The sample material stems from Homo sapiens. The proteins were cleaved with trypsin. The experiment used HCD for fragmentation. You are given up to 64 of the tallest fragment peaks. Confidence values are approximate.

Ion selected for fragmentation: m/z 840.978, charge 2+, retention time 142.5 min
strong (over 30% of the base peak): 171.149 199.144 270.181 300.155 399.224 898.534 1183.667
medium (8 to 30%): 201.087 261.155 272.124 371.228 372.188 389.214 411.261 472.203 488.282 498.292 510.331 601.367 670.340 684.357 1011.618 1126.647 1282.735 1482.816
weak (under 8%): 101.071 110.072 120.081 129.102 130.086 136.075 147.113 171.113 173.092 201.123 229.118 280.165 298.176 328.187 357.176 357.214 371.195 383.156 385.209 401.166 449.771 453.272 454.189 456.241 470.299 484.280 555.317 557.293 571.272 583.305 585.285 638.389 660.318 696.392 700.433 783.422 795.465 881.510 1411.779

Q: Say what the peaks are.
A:
147.113 y1
261.155 y2
389.214 y3
488.282 y4
601.367 y5
700.433 y6
898.534 y8
449.771 y8++
1011.618 y9
1126.647 y10
1183.667 y11
1282.735 y12
1411.779 y13
1482.816 y14
199.144 b2
270.181 b3
399.224 b4
498.292 b5
555.317 b6
670.340 b7
783.422 b8
129.102 y1-H2O
130.086 y1-NH3
372.188 y3-NH3
881.510 y8-NH3
171.149 a2
371.228 a4
470.299 a5
171.113 internal VA
173.092 internal AE-CO
201.087 internal AE
201.123 internal TV
229.118 internal EV
272.124 internal VGD
280.165 internal PTV-H2O
298.176 internal PTV
300.155 internal VAE
357.176 internal AEVG
385.209 internal VGDI
401.166 internal EVGD
411.261 internal IPTV
510.331 internal PTVLV
638.389 internal PTVLVQ
101.071 imm Q

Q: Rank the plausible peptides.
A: VVAEVGDIPTVLVQNK, very strong, 99%

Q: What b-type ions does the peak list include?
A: b2, b3, b4, b5, b6, b7 and b8.

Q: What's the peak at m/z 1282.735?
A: m/z 1282.735 is y12: the last 12 residues (VGDIPTVLVQNK), charge 1+.